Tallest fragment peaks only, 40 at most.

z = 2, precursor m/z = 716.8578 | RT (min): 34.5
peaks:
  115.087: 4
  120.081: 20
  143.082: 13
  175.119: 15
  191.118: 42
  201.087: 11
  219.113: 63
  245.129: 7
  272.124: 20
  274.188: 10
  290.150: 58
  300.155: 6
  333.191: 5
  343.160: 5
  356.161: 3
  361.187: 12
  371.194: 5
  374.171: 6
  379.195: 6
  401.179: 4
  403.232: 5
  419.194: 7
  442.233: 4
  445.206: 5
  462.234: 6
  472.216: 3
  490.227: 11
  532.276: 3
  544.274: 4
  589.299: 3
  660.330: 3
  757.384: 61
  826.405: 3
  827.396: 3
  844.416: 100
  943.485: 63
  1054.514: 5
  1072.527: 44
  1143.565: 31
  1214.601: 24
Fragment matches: y1 +R 175.119; y2 +V 274.188; y3 +E 403.232; y4 +E 532.276; y5 +Q 660.330; y6 +P 757.384; y6 2+ 379.195; y7 +S 844.416; y8 +V 943.485; y9 +E 1072.527; y10 +A 1143.565; y11 +A 1214.601; b2 +AF 219.113; b3 +A 290.150; b4 +A 361.187; b5 +E 490.227; b6 +V 589.299; y7-H2O 826.405; y7-NH3 827.396; y9-H2O 1054.514; b5-H2O 472.216; a2 191.118; a4 333.191; a5 462.234; AA-CO internal 115.087; AA internal 143.082; AE internal 201.087; AAE internal 272.124; AEV internal 300.155; AAEV internal 371.194; FAAE internal 419.194; F immonium 120.081
Proposed peptides:
1. AFAAEVSPQEEVR	0.99
Elemental formula: C62H97N17O22 | Cleavages seen: 11 of 12 | Residues the ladder does not order: A1-F2

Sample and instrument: The sample material stems from Frankia alni ACN14a. Recorded for this sample: strain: ACN14a. Digestion enzyme: trypsin. The peptides were measured on Q Exactive.